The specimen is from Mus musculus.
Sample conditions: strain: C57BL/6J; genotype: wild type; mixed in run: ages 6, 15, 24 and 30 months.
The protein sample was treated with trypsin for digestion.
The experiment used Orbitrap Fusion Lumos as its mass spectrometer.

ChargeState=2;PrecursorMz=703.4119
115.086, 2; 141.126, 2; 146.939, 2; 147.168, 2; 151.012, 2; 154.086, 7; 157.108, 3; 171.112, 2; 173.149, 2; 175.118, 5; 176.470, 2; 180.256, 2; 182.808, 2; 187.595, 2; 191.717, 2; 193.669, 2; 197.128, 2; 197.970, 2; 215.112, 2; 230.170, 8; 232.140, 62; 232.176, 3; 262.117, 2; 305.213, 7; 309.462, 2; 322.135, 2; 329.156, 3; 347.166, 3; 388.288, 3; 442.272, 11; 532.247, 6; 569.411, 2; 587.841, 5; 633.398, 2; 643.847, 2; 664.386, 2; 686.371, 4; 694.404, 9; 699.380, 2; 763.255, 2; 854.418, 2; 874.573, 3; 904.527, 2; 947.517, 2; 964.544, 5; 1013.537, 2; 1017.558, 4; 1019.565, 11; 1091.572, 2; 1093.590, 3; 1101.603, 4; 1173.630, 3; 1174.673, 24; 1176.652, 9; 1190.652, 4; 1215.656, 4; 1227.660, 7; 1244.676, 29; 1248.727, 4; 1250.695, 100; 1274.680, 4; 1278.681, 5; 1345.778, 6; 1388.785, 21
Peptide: [TMTpro]-HK[TMTpro]GQDGR (0.95)
Formula: C47[13C]14H102N16[15N]4O17 | Monoisotopic mass: 1404.8083 Da | Precursor mass error: +0.7 ppm | Intensity explained: 33% | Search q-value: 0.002 | From protein: ATP-dependent (S)-NAD(P)H-hydrate dehydratase (Naxd, Q9CZ42) | Residues: 65-71 | Species: Mus musculus | Order not fixed by the main ion series: G3-Q4
Peak annotations: 157.108 y1-H2O; 175.118 y1; 215.112 y2-NH3; 232.140 y2; 305.213 whole tag; 329.156 y3-H2O; 347.166 y3; 442.272 b1; 532.247 y5; 587.841 b5^2+; 694.404 precursor-H2O^2+; 874.573 b2; 947.517 y6-NH3; 964.544 y6; 1174.673 b5